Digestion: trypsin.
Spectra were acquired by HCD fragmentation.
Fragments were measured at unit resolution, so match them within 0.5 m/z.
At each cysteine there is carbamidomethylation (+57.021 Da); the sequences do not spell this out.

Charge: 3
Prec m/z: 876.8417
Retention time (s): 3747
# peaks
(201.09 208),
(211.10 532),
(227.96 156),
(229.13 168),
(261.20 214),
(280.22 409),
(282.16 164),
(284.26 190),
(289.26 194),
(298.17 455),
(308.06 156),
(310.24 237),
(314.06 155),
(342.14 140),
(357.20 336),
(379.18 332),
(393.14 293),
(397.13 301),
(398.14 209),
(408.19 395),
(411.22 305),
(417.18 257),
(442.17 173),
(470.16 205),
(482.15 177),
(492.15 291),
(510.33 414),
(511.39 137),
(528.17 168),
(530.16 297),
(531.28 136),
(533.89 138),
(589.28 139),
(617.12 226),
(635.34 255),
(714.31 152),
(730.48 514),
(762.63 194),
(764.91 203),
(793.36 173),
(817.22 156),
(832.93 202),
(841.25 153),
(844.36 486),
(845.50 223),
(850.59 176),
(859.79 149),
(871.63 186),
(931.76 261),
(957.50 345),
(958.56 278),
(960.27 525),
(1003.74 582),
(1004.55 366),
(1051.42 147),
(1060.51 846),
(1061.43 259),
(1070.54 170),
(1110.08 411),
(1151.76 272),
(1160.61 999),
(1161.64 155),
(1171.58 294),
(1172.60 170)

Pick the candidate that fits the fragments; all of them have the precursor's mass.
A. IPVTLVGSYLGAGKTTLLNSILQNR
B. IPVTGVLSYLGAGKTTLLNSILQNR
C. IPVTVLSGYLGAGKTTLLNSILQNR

Choice C (IPVTVLSGYLGAGKTTLLNSILQNR).

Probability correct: 99%
Annotation: 289.26 (y_2), 417.18 (y_3), 530.16 (y_4), 730.48 (y_6), 844.36 (y_7), 957.50 (y_8), 1070.54 (y_9), 764.91 (y_14++), 793.36 (y_15++), 931.76 (y_17++), 960.27 (y_18++), 1003.74 (y_19++), 1060.51 (y_20++), 1110.08 (y_21++), 1160.61 (y_22++), 211.10 (b_2), 310.24 (b_3), 411.22 (b_4), 510.33 (b_5), 393.14 (b_4-H2O), 282.16 (a_3), 1171.58 (y_10 or b_12), 511.39 (b_5 M+1), 531.28 (y_4 M+1), 845.50 (y_7 M+1)